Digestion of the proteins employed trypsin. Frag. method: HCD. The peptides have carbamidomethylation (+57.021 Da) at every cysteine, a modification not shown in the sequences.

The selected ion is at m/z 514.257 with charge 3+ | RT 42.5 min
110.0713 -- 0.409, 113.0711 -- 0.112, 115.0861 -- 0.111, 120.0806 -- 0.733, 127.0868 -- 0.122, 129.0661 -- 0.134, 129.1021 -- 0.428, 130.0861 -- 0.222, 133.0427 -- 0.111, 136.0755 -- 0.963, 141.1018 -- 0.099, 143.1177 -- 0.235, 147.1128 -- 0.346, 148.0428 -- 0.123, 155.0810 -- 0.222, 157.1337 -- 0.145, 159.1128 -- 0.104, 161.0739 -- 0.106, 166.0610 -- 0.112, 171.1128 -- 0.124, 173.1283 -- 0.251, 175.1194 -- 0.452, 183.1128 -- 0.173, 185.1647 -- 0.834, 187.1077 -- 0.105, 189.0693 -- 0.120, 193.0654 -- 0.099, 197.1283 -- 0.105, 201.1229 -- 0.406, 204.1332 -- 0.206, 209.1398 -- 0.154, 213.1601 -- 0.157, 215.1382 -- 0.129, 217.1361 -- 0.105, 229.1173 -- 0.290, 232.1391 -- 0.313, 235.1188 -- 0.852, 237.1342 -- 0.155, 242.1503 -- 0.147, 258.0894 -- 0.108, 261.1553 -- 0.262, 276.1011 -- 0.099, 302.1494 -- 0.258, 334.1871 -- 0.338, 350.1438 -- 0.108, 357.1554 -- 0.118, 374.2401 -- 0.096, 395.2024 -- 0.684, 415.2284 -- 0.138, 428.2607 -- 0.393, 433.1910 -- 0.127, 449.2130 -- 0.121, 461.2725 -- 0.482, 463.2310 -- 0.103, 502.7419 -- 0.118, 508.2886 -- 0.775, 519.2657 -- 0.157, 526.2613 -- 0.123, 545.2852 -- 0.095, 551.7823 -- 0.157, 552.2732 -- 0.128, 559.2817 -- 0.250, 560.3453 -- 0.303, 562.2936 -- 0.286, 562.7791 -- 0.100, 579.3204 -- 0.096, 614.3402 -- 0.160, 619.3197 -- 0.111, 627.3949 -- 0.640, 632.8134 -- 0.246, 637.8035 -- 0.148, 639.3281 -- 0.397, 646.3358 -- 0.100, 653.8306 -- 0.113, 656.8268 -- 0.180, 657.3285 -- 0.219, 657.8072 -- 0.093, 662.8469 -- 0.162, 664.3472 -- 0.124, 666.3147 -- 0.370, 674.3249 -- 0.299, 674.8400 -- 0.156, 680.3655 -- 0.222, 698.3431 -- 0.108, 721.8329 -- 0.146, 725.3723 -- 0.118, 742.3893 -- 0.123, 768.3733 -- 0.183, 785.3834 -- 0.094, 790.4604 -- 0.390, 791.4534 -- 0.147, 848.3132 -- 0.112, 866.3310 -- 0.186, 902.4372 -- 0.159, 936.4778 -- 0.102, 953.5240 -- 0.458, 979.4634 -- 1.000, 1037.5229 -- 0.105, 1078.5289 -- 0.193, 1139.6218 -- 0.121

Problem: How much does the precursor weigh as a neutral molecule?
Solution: Evaluating 3 × (m/z − 1.00728) gives 1539.749 Da.

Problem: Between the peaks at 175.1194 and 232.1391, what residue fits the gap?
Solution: The gap is 57.0197, which matches glycine (G), residue mass 57.0215.

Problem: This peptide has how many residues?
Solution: 13 residues.

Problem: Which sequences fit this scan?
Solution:
- IDPHVPNEMLYGR (near certain)

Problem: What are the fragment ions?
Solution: 979.4634 (y8), 136.0755 (immonium Y), 508.2886 (y4), 395.2024 (y3), 175.1194 (y1), 110.0713 (immonium H), 201.1229 (a2), 639.3281 (y5), 334.1871 (int PHV), 232.1391 (y2), 674.3249 (int PHVPNE), 229.1173 (b2), 562.2936 (b5), 657.3285 (y11^2+ isotope), 1078.5289 (y9), 768.3733 (y6), 656.8268 (y11^2+), 902.4372 (b8), 433.1910 (y7-NH3^2+), 449.2130 (int DPHV), 350.1438 (int DPH), 463.2310 (b4), 545.2852 (int PHVPN)